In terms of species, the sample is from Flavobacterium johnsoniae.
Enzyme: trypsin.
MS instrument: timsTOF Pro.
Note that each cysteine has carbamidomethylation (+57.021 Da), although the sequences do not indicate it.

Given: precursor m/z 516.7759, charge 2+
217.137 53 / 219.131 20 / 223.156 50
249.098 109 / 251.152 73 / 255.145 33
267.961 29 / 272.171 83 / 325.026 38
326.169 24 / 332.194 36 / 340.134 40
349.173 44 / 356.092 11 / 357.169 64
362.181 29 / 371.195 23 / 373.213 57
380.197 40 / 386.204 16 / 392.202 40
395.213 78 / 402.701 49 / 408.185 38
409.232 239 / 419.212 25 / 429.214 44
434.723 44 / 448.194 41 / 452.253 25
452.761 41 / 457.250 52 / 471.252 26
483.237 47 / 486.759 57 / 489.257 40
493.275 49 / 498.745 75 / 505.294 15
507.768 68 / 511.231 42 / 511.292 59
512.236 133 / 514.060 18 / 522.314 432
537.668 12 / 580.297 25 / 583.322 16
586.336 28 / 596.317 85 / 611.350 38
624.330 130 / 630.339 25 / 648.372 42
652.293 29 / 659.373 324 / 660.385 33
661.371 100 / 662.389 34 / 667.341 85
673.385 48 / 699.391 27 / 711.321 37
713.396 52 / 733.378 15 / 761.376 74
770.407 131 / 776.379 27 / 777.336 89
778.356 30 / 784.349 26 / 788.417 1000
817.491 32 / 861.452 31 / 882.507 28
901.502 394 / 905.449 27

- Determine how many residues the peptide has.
  It contains 8 residues.

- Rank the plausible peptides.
  MIEHLHPR (almost certain, 99%)

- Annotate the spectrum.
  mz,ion
217.137,a2
223.156,int HL-CO
251.152,int HL
255.145,y2-NH3
272.171,y2
392.202,y3-NH3
409.232,y3
483.237,a4
493.275,int IEHL
505.294,y4-NH3
507.768,parent-H2O++
511.231,b4
522.314,y4
659.373,y5
733.378,a6
761.376,b6
770.407,y6-H2O
788.417,y6
901.502,y7

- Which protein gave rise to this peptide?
  DUF4271 domain-containing protein (BKM63_04130, A0A1J7BXP1), residues 1 to 8 (shared; other genes: 1).

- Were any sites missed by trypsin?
  Count: 0.